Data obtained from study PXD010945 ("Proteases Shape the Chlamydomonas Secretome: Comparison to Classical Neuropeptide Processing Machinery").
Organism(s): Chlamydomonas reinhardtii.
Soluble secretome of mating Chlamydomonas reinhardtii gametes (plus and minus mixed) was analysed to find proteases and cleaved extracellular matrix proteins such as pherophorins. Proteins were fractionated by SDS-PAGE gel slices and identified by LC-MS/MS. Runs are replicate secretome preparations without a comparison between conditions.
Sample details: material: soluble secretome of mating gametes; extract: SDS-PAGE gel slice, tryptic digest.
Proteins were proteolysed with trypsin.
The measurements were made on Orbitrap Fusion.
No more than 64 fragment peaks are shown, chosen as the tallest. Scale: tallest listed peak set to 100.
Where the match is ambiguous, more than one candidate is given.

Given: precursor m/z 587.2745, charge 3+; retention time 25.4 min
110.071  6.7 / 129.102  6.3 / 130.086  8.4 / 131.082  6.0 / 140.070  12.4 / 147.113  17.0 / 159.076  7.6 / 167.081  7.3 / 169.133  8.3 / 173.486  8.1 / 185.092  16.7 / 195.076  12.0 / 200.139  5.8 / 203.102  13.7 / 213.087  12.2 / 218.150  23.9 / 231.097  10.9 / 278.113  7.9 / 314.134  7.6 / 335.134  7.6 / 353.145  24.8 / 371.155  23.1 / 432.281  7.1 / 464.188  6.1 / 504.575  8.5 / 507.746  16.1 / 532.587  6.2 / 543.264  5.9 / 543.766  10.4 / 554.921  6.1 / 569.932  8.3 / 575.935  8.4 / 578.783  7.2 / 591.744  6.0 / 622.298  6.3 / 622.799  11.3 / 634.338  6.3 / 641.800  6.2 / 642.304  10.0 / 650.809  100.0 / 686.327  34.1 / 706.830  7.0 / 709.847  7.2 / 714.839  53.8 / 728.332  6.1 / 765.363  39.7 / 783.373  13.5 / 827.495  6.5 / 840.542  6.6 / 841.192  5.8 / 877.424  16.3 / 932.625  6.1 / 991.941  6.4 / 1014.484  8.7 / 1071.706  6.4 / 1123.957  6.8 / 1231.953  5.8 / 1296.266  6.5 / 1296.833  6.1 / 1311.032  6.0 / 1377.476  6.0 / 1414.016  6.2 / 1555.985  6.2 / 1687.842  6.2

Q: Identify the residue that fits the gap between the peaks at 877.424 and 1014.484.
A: The observed gap, 137.060, agrees with the residue mass of histidine (H), 137.059.

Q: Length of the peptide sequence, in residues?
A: Length: 18 residues.

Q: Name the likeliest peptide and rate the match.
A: ETTGAGSAAHNESDTIAK
Reliability: almost certain
Alternatives: none close

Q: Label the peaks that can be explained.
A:
mz,ion
147.113,y1
218.150,y2
432.281,y4
634.338,y6
877.424,y8
1014.484,y9
507.746,y9++
543.264,y10++
578.783,y11++
622.298,y12++
650.809,y13++
686.327,y14++
714.839,y15++
765.363,y16++
231.097,b2
129.102,y1-H2O
130.086,y1-NH3
200.139,y2-H2O
641.800,y13-H2O++
213.087,b2-H2O
314.134,b3-H2O
371.155,b4-H2O
203.102,a2
131.082,int(TG-CO)
159.076,int(TG)
110.071,imm. H

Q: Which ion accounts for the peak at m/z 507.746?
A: Ion: y9++. m/z: 507.746. Corresponds to the last 9 residues (HNESDTIAK), charge 2+.

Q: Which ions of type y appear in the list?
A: y1, y2, y4, y6, y8, y9, y10, y11, y12, y13, y14, y15 and y16.

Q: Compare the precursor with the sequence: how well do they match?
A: The computed m/z is 587.2746; the error is therefore -0.2 ppm.

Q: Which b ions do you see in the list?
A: b2.